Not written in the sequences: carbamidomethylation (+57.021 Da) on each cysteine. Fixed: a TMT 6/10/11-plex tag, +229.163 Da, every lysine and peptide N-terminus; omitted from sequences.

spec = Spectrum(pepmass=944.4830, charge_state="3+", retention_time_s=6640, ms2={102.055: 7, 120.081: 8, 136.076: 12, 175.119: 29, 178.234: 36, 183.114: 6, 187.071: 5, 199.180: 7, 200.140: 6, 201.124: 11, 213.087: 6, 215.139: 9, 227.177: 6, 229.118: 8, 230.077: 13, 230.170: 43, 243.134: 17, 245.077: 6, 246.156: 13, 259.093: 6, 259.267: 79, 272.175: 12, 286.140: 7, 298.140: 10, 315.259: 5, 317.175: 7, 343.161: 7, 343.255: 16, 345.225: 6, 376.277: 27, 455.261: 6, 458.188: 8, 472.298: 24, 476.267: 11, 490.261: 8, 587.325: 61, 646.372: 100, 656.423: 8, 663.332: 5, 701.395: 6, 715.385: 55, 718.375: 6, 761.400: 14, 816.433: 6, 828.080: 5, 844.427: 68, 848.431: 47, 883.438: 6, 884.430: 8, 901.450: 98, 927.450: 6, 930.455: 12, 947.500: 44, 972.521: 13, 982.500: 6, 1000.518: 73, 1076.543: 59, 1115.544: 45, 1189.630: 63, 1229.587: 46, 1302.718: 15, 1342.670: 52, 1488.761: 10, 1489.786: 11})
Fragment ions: 175.119 [y1 +R], 246.156 [y2 +A], 345.225 [y3 +V], 476.267 [y4 +M], 646.372 [y6 +GL], 761.400 [y7 +D], 848.431 [y8 +S], 947.500 [y9 +V], 1076.543 [y10 +E], 1189.630 [y11 +L], 1302.718 [y12 +I], 343.255 [b1 +I], 472.298 [b2 +E], 587.325 [b3 +N[Deamidated]], 715.385 [b4 +Q], 844.427 [b5 +E], 901.450 [b6 +G], 1000.518 [b7 +V], 1115.544 [b8 +D], 1229.587 [b9 +N], 1342.670 [b10 +I], 883.438 [b6-H2O], 884.430 [b6-NH3], 982.500 [b7-H2O], 315.259 [a1], 816.433 [a5], 972.521 [a7], 187.071 [int. EG], 199.180 [int. IL-CO], 201.124 [int. ID-CO], 215.139 [int. LE-CO], 227.177 [int. IL], 229.118 [int. ID], 230.077 [int. DN], 243.134 [int. LE], 245.077 [int. EN[Deamidated]], 286.140 [int. EGV], 343.161 [int. DNI], 458.188 [int. DNID], 102.055 [imm E], 230.170 [tag ion]
ID: IEN[Deamidated]QEGVDNIDAILEVSDGLMVAR selected as M+1
Estimated confidence: 0.90
Other contenders: -
Molecular formula: C117[13C]4H201N30[15N]O44S | Monoisotopic mass: 2829.4269 Da | Measured neutral mass: 2830.427 Da (M+1 peak) | Stretches of unproven order: D11-A12, G19-L20

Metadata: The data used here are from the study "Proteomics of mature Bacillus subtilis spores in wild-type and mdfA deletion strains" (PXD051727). The sample was prepared from Bacillus subtilis PY79. Experimental condition: strain: PY79; material: mature spores; extract: high pH reversed-phase peptide fraction; fraction: 1. Protease for the digest: trypsin. What were the spectra measured on? Orbitrap Fusion.